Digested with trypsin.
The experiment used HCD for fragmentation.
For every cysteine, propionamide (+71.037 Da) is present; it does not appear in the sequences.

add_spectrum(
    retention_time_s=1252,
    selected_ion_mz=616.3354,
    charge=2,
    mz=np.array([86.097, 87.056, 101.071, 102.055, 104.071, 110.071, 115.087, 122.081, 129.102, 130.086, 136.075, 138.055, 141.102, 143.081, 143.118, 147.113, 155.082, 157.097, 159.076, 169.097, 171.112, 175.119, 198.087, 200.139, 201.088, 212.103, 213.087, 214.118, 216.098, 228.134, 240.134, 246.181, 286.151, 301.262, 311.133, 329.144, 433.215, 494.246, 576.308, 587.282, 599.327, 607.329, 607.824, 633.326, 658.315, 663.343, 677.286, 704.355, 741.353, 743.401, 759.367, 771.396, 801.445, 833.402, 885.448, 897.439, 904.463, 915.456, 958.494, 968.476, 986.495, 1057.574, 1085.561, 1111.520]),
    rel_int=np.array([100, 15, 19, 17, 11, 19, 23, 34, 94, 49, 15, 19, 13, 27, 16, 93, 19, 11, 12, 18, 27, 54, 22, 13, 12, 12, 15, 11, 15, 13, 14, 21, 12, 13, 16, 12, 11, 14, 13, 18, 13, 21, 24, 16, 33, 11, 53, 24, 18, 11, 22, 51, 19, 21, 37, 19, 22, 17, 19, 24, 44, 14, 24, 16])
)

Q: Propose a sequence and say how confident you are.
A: ERTAEALNTVK - 0.98

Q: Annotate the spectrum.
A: L/I immonium (86.097) | y1-H2O (129.102) | y1 (147.113) | b7 (771.396) | y1-NH3 (130.086) | b9 (986.495) | b8 (885.448) | b6 (658.315) | precursor-NH3(2+) (607.824) | b9-H2O (968.476) | b10 (1085.561) | y2 (246.181) | precursor-H2O(2+) (607.329) | a9 (958.494) | b5 (587.282) | a1 (102.055) | N immonium (87.056) | b2 (286.151) | a7 (743.401)

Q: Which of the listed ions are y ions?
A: y1 and y2.

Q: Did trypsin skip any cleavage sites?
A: missed=1; after R2.

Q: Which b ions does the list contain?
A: b2, b5, b6, b7, b8, b9 and b10.

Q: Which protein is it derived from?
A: ABC transporter domain-containing protein (PANT1444_LOCUS2851, A0A7S0E2B6, Phaeocystis antarctica), residues 307 to 317; it is shared, with other genes numbering 1.